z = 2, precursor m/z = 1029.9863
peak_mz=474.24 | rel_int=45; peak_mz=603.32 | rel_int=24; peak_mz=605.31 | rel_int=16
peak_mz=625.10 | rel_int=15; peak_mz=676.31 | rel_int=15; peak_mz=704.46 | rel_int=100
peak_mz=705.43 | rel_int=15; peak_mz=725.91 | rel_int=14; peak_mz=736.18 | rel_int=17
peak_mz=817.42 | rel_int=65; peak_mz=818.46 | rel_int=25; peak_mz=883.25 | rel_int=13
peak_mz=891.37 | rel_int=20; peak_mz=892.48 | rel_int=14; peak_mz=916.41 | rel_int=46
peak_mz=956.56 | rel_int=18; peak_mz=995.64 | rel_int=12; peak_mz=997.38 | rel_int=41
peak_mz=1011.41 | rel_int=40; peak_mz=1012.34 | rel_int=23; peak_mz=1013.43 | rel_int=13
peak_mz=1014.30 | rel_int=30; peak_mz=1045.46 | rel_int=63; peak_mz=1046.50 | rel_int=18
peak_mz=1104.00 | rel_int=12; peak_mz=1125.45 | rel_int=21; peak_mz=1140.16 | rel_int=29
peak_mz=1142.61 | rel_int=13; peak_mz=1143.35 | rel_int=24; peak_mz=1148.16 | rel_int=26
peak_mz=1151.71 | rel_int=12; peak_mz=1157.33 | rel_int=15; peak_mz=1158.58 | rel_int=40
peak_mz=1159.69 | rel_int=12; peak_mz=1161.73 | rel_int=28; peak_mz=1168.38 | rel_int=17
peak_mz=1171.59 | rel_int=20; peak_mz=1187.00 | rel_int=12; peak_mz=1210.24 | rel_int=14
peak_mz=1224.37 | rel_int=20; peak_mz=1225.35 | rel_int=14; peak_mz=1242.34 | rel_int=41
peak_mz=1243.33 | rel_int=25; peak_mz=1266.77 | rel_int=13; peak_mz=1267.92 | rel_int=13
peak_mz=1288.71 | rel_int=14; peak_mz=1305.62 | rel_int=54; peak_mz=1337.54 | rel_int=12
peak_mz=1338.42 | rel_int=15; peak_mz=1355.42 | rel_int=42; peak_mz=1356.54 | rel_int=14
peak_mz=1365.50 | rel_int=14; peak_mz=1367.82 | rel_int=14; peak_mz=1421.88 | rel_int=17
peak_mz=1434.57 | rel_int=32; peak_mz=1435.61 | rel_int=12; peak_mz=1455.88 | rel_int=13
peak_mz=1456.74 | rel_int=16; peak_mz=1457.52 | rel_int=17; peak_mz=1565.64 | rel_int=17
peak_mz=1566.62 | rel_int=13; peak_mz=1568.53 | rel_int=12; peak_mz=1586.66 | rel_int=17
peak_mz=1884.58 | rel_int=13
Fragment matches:
  474.24 y4
  603.32 y5
  704.46 y6
  817.42 y7
  916.41 y8
  1045.46 y9
  1158.58 y10
  1305.62 y11
  1434.57 y12
  1565.64 y13
  625.10 b5
  1014.30 b8
  1143.35 b9
  1242.34 b10
  1355.42 b11
  1456.74 b12
  1884.58 b16
  736.18 b6-H2O
  883.25 b7-H2O
  997.38 b8-NH3
  1125.45 b9-H2O
  1224.37 b10-H2O
  1337.54 b11-H2O
  1338.42 b11-NH3
  1568.53 b13-NH3
  705.43 y6 isotope
  818.46 y7 isotope
  1046.50 y9 isotope
  1159.69 y10 isotope
  1225.35 b10-H2O isotope
  1243.33 b10 isotope
  1356.54 b11 isotope
  1435.61 y12 isotope
  1566.62 y13 isotope
Best match: ESNYMEFLEVLTEGLER (confidence 0.99)
Modifications: none
Chemical formula: C90H139N21O32S
Monoisotopic mass: 2057.9616 Da
Backbone bonds with an ion: 11 of 16
Protein: Solute carrier family 12 member 6 (BEMITA_LOCUS12774, A0A9P0CGB9)
Position in protein: 1205-1221
Observed mass: 2057.958 Da

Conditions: The analysed material came from Bemisia tabaci. Experimental condition: material: whole adult insects; medium: cotton seedlings. Digestion was done with trypsin. Instrument used: LTQ Orbitrap Velos. Low-resolution MS/MS; allow 0.5 m/z on fragment masses.